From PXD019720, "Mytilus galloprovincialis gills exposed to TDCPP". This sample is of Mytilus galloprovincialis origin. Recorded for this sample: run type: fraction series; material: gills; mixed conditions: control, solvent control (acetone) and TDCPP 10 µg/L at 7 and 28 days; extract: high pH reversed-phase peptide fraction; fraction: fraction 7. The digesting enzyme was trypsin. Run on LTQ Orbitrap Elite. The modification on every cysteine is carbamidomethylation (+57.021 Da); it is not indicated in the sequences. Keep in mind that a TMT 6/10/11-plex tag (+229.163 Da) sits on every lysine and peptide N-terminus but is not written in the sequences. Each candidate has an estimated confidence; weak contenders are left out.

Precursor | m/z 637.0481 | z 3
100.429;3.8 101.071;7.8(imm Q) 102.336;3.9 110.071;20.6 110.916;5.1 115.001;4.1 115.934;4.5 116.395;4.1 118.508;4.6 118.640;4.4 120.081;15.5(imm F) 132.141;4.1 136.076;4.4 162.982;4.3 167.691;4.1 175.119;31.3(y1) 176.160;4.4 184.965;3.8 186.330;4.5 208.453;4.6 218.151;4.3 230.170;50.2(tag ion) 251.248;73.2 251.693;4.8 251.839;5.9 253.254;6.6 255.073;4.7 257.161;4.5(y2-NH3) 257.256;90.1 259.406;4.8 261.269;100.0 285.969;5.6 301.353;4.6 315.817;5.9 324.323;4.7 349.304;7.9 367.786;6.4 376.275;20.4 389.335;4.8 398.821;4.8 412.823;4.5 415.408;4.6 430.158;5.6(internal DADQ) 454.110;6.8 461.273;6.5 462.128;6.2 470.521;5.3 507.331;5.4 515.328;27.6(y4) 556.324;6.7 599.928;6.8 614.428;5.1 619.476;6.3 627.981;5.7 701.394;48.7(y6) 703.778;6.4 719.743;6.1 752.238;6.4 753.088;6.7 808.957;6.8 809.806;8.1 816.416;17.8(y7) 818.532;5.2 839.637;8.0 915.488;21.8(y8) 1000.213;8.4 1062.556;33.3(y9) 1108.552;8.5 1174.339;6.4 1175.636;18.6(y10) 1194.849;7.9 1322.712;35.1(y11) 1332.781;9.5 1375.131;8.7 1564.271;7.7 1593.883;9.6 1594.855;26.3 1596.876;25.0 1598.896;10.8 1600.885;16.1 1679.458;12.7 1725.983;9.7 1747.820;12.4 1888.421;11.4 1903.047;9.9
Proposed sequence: KFIFVDADQIVR - 0.99
Modifications: only the fixed ones
Formula: C84[13C]8H147N19[15N]2O22
Cleavages seen: 8 of 11
Source protein: UDP-glucose:glycoprotein glucosyltransferase (MGAL_10B055210, A0A8B6CDP2)
Location: 1322-1333
Organism: Mytilus galloprovincialis
Order not shown by the fragments: A7-D8, Q9-V11